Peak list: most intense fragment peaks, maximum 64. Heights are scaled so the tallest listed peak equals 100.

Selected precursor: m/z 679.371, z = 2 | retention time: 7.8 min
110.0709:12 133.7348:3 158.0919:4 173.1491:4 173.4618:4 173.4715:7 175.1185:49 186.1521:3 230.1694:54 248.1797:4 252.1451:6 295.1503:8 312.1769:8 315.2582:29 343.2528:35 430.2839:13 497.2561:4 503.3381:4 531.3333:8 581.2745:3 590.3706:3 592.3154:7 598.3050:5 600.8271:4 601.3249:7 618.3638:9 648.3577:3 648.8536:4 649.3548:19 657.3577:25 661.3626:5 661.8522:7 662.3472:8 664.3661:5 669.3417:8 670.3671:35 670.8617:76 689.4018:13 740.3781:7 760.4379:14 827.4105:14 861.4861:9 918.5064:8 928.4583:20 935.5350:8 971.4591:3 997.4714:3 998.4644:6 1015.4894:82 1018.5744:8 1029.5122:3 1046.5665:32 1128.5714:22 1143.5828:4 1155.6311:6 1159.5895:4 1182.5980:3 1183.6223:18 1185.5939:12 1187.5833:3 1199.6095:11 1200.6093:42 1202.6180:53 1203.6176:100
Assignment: [+229.1629]-ISTSAATGQHR [0.99]
Molecular formula: C53[13C]4H97N18[15N]O19
Share of listed intensity explained: 61%
Bond coverage: 10 of 10
From protein: Putative woronin body protein (CTHT_0014000, G0S1L2)
Protein's organism: Chaetomium thermophilum
Measured neutral mass: 1356.727 Da
Residues the ladder does not order: none
Ion assignments: 175.1185 y1, 312.1769 y2, 497.2561 y4, 598.3050 y5, 669.3417 y6, 740.3781 y7, 827.4105 y8, 928.4583 y9, 1015.4894 y10, 343.2528 b1, 430.2839 b2, 531.3333 b3, 618.3638 b4, 689.4018 b5, 760.4379 b6, 861.4861 b7, 918.5064 b8, 1046.5665 b9, 1183.6223 b10, 592.3154 b10^2, 158.0919 y1-17, 295.1503 y2-17, 581.2745 y5-17, 997.4714 y10-18, 998.4644 y10-17, 315.2582 a1, 503.3381 a3, 590.3706 a4, 1018.5744 a9, 1155.6311 a10, 670.3671 prec-18^2, 670.8617 prec-17^2, 110.0709 immonium H, 230.1694 tag ion

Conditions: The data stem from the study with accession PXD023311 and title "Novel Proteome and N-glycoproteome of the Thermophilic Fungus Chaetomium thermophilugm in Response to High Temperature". The biological material was derived from Thermochaetoides thermophila. The sample: strain: CGMCC 3.17990; material: mycelium; medium: CCM medium; time: 3 days growth; temperature: 30, 50 and 55 °C mixed in one TMT set; fraction: 17. Proteins were cut into peptides with trypsin. For these measurements the instrument was Q Exactive Plus and fragmentation was done by HCD.